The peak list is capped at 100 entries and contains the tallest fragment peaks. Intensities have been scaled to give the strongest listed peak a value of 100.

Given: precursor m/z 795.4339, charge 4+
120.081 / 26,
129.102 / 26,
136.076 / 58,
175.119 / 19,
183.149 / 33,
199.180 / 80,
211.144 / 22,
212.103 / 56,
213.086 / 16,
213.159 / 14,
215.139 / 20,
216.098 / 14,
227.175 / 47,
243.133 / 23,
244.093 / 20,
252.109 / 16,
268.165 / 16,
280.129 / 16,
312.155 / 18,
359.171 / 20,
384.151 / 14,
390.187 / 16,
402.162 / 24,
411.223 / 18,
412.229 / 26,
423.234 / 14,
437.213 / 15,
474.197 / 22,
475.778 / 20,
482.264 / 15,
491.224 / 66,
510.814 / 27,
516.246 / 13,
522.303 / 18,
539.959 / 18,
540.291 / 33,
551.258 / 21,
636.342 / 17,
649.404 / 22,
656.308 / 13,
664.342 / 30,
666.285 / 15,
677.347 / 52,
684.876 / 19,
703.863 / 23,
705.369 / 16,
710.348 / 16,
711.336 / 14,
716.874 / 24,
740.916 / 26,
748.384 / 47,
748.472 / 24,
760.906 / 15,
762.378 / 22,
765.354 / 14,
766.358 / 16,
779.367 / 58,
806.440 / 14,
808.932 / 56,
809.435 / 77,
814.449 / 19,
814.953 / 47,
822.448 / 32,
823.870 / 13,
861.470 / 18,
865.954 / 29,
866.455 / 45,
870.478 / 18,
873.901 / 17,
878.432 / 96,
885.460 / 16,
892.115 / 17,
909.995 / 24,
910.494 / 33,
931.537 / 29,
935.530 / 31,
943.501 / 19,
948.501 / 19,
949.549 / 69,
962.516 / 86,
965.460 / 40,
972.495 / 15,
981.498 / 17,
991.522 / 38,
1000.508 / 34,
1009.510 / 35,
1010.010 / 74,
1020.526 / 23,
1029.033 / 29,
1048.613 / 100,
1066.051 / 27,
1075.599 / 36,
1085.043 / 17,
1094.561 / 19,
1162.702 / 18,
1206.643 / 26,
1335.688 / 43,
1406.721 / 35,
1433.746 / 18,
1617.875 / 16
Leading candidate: LLAITHVSNVLGTENPLAEMITLAHQHGAK
Probability: 99%
Modifications: none | Chemical formula: C140H232N40O42S | Calculated mass: 3177.6969 Da | Precursor error: +3.0 ppm | Intensity explained: 44% | Cleavages seen: 18 of 29 | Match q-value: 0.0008 | From protein: Cysteine desulfurase (sufS, Q7ADI4) | Position in protein: 167-196 | Taxon: Escherichia coli | Residues whose order the peaks leave open: A3-H6, S8-N9, G12-E14, P16-L17, H27-K30
Fragment matches:
y1-H2O 129.102
a2 199.180
b2 227.175
int GTEN 402.162
int PLAE 411.223
y4 412.229
int AITH 423.234
y5 540.291
b6 649.404
y6 677.347
y13 2+ 703.863
y7 748.384
b7 748.472
y15 2+ 808.932
y15 2+ M+1 809.435
y8 861.470
y16 2+ 865.954
y16 2+ M+1 866.455
b9-H2O 931.537
b9 949.549
y9 962.516
y18-NH3 2+ 972.495
y19-H2O 2+ 1000.508
y19 2+ 1009.510
y19 2+ M+1 1010.010
b10 1048.613
y20 2+ 1066.051
y10 1075.599
y11 1206.643
y12 1335.688
y13 1406.721

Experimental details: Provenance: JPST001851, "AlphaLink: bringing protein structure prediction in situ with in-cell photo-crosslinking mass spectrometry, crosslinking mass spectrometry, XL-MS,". Species of origin: Escherichia coli. Experimental condition: run type: fraction series; strain: K12; material: cells; treatment: photo-leucine labelling and in-cell UV crosslinking; dose: 0.75 mM photo-leucine; time: 22 h growth; medium: M9 minimal medium with 0.2% glucose; extract: membrane fraction, crosslinked peptides enriched by SCX and SEC; fraction: SCX20_SEC6. Enzyme: trypsin. Measurements were performed with Orbitrap Fusion Lumos as the instrument.